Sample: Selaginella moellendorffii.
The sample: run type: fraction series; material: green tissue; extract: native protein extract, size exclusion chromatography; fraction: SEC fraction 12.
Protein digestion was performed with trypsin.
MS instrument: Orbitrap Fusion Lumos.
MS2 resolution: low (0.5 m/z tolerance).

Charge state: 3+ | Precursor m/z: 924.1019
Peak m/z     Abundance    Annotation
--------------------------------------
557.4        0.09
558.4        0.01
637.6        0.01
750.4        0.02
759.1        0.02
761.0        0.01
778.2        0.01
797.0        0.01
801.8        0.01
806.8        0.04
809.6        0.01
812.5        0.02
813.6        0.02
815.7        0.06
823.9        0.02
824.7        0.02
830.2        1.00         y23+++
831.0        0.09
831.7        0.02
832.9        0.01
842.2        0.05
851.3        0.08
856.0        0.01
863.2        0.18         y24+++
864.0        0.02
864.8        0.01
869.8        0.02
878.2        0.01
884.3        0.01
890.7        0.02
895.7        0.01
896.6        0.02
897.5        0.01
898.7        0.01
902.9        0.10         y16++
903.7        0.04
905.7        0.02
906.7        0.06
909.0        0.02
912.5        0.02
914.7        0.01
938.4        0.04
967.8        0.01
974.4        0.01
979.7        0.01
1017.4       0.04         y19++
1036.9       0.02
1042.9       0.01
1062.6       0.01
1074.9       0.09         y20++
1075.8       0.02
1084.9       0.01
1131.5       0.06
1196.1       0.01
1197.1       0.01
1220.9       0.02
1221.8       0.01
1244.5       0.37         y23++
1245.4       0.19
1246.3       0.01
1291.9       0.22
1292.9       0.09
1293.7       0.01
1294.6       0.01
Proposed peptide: LAVPEIDSAAPDSM[Oxidation]HATDATLEDTQR (confidence 90%)
Chemical formula: C114H184N32O46S
Precursor neutral mass: 2769.284 Da
Residues whose order the peaks leave open: L1-A2, P4-I6, S8-A10, P11-R26